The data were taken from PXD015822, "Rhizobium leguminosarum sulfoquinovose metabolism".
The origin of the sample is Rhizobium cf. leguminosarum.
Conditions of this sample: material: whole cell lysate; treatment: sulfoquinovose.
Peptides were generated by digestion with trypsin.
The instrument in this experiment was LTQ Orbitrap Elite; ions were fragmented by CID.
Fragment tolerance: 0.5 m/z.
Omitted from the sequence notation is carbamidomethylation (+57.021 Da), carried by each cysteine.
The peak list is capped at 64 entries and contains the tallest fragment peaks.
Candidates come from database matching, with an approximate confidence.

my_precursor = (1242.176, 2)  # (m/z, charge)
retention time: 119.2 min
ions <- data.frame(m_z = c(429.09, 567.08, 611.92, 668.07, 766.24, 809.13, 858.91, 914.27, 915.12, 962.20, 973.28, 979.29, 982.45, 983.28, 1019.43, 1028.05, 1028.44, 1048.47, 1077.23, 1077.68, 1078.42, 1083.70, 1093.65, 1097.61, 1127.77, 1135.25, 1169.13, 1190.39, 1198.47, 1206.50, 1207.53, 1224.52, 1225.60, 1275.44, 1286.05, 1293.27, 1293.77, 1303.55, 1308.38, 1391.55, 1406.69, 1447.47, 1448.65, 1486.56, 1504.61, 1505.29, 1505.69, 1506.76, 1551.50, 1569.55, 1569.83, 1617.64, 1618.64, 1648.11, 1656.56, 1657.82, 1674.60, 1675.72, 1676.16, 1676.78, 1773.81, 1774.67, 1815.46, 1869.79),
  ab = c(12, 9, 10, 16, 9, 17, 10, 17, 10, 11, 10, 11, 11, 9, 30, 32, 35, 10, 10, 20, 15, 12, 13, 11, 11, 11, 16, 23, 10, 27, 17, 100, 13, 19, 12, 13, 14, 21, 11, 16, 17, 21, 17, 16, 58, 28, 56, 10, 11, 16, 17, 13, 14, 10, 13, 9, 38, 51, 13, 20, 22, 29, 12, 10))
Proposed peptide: TLDVPAIVGIGGSLLYFVETYGAK
Conf.: likely, 65%
Also possible: ALDVPTIVGIGGSLLYFVETYGAK - long shot, 30%
Measured neutral mass: 2482.337 Da
Ion assignments (first sequence): b4+ (429.09) | y6+ (668.07) | b8+ or y15++ (809.13) | y8+ (914.27) | y8+ M+1 (915.12) | b10+ (979.29) | y20++ (1028.44) | y9+ (1077.23) | y21++ (1077.68) | b12+ (1093.65) | y22++ (1135.25) | y10+ (1190.39) | b14-H2O+ (1275.44) | b14+ (1293.77) | y11+ (1303.55) | b15+ (1406.69) | y13+ (1447.47) | y13+ M+1 (1448.65) | y14-H2O+ (1486.56) | y14+ (1504.61) | b16+ (1569.83) | y15+ (1617.64) | y15+ M+1 (1618.64) | y16+ (1674.60) | y17+ (1773.81) | y17+ M+1 (1774.67) | y18-NH3+ (1869.79)